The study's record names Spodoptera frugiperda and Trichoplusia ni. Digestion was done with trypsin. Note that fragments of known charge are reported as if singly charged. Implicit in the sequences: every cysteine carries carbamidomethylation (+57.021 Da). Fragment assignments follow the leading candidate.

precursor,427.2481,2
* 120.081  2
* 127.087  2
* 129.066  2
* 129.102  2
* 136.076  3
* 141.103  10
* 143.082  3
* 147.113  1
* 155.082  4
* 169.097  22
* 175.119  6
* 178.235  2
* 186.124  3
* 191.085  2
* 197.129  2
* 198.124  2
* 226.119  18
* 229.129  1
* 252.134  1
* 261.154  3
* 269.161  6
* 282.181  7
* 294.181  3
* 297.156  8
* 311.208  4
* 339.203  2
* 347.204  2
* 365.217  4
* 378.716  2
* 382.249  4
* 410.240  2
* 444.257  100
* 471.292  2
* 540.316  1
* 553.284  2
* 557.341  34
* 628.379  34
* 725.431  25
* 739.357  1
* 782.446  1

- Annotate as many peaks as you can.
  175.119	y1
347.204	y3
444.257	y4
557.341	y5
628.379	y6
725.431	y7
782.446	y8
129.066	b2
226.119	b3
297.156	b4
410.240	b5
229.129	y2-NH3
540.316	y5-NH3
198.124	a3
269.161	a4
127.087	int GP-CO
141.103	int PA-CO
155.082	int GP
169.097	int PA
282.181	int PAL
339.203	int GPAL

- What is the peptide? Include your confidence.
  1) AGPALPTAR, firm

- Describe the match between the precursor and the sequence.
  That is an error of -0.1 ppm, since the calculated m/z is 427.2482.

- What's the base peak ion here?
  m/z 444.257 = y4; the last 4 residues (PTAR), charge 1+.